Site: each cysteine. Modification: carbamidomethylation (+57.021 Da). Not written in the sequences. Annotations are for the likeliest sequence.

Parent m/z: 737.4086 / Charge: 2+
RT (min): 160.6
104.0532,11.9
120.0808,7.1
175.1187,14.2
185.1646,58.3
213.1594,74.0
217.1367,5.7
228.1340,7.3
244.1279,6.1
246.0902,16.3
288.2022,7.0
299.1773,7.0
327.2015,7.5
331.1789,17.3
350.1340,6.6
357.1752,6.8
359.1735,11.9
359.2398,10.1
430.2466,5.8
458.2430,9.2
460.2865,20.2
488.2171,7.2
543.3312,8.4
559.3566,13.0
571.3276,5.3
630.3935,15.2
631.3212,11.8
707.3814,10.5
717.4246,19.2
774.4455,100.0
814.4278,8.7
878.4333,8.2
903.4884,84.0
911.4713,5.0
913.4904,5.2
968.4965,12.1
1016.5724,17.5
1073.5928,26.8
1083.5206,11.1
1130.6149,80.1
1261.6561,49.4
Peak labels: y(1) +R = 175.12 | y(2) +I = 288.20 | y(3) +A = 359.24 | y(4) +T = 460.29 | y(5) +V = 559.36 | y(6) +A = 630.39 | y(7) +S = 717.42 | y(8) +G = 774.45 | y(9) +E = 903.49 | y(10) +L = 1016.57 | y(11) +G = 1073.59 | y(12) +G = 1130.61 | y(13) +M = 1261.66 | b(2) +VL = 213.16 | b(5) +MGG = 458.24 | b(6) +L = 571.33 | a(2) = 185.16 | a(5) = 430.25 | a(6) = 543.33 | internal GGL = 228.13 | internal MGG = 246.09 | internal GGLE = 357.18 | internal LMGG = 359.17 | immonium M = 104.05
Likeliest peptide: VLMGGLEGSAVTAIR
P(correct): 0.99
Modified residues: none
Elemental formula: C63H112N18O20S
Error: +0.4 ppm
Matched intensity: 83%
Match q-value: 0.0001
Residues the ladder does not order: V1-L2

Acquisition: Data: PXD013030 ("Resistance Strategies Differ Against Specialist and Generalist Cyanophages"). Sample details: organism: Synechococcus; treatment: cyanophage infection. Digestion: trypsin. Mass spectrometer: Q Exactive. Fragmentation method: HCD.